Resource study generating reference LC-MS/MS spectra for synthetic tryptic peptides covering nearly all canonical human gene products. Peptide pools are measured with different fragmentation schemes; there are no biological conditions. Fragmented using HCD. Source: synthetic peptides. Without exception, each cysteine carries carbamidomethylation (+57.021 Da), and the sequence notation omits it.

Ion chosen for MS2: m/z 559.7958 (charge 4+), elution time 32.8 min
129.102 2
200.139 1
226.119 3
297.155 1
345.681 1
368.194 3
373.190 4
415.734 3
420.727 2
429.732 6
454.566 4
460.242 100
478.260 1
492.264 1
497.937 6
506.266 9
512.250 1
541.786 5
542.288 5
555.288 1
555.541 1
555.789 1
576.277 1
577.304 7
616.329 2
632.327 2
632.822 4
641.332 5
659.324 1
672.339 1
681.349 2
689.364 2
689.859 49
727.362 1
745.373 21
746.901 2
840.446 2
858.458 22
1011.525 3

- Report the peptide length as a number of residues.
  The peptide has 20 residues.

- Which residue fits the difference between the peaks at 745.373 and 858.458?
  Here the gap is 113.085, a match for leucine or isoleucine (L/I) with its residue mass of 113.084.

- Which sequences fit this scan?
  AKSESLELPQAAPPQIYHEK
Match confidence: 0.99
Competing matches: none close

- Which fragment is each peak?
  129.102 y_1-H2O+ | 200.139 b_2+ | 226.119 PQ internal | 297.155 PQA internal | 368.194 PQAA internal | 373.190 b_7++ | 420.727 b_8-H2O++ | 429.732 b_8++ | 460.242 y_12+++ | 478.260 b_9++ | 497.937 y_13+++ | 506.266 y_8++ | 541.786 y_9++ | 542.288 b_10++ | 555.288 parent-H2O++++ | 555.541 parent-NH3++++ | 555.789 parent-NH3++++ isotope | 576.277 y_4+ | 577.304 y_10++ | 616.329 b_6+ | 632.327 y_11-H2O++ | 632.822 y_11-NH3++ | 641.332 y_11++ | 672.339 y_5-NH3+ | 681.349 y_12-NH3++ | 689.364 y_5+ | 689.859 y_12++ | 727.362 b_7-H2O+ | 745.373 b_7+ | 840.446 b_8-H2O+ | 858.458 b_8+ | 1011.525 y_8+

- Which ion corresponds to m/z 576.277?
  That peak, m/z 576.277, is y_4+: the last 4 residues (YHEK), charge 1+.

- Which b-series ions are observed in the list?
  b2, b6, b7, b8, b9 and b10.